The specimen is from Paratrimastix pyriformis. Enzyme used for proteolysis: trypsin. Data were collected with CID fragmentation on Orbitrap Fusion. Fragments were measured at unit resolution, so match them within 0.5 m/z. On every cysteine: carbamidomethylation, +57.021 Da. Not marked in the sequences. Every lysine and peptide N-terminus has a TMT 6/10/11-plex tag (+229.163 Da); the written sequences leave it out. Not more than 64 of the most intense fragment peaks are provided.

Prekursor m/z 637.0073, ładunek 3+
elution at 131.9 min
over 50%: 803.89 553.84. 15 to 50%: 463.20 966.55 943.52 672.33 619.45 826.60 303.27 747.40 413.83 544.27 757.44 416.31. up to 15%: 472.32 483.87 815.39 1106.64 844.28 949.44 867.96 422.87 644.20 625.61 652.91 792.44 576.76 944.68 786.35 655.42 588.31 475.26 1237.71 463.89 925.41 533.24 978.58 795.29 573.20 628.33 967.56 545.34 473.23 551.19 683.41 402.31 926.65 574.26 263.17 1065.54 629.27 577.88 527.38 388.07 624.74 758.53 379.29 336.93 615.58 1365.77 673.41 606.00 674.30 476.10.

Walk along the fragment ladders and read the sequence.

Charge 3+ and m/z 637.0073 put the neutral mass of the precursor at 1908.000 Da.

y ions in order from the C-terminus, measured from water plus a proton (19.018):
y2 303.27: +284.25 = perhaps F + H, or H + M(+15.99), or Q + R (order unknown)
y3 416.31: +113.04 = L/I
y4 544.27: +127.96 = Q
y5 672.33: +128.06 = Q
y7 966.55: +294.22 = perhaps F + F, or F + M(+15.99), or M + Y, or M(+15.99) + M(+15.99) (order unknown)
y8 1065.54: +98.99 = V
From the last y ion to the whole peptide (MH+): 843.47 = a stretch that the mass alone does not identify

From a start of one proton (1.007), the b ions read from the N-terminal end:
b ion 573.20: +572.19 = a stretch that the mass alone does not identify
b ion 644.20: +71.00 = A
b ion 757.44: +113.24 = L/I
b ion 844.28: +86.84 = S
b ion 943.52: +99.24 = V
b ion 1106.64: +163.12 = Y
b ion 1237.71: +131.07 = M
b ion 1365.77: +128.06 = Q

Reading, N- to C-terminus: (572.19 Da)ALSVYMQQL(284.25 Da) (unresolved stretches are given as masses). Leu and Ile weigh the same, so both are written L.

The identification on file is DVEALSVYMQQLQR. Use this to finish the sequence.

[TMT6plex]-DVE weighs 572.301, for the gap of 572.19.
QR weighs 284.160, for the gap of 284.25.
The peptide's calculated mass is 1907.998 Da.

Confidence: 0.99
Interpreted peaks:
- y2, 303.27
- y3, 416.31
- y4, 544.27
- y5, 672.33
- y5^2+, 336.93
- y6^2+, 402.31
- y7, 966.55
- y7^2+, 483.87
- y8, 1065.54
- y8^2+, 533.24
- y9^2+, 576.76
- b3, 573.20
- b4, 644.20
- b5, 757.44
- b6, 844.28
- b7, 943.52
- b7^2+, 472.32
- b8, 1106.64
- b8^2+, 553.84
- b9, 1237.71
- b9^2+, 619.45
- b10, 1365.77
- b10^2+, 683.41
- b11^2+, 747.40
- b12^2+, 803.89
- b13^2+, 867.96
- y4-NH3, 527.38
- y5-NH3, 655.42
- y7-NH3, 949.44
- b6-H2O, 826.60
- b7-H2O^2+, 463.20
- y5 isotope, 673.41
- b5 isotope, 758.53
- b7 isotope, 944.68
- y7 isotope, 967.56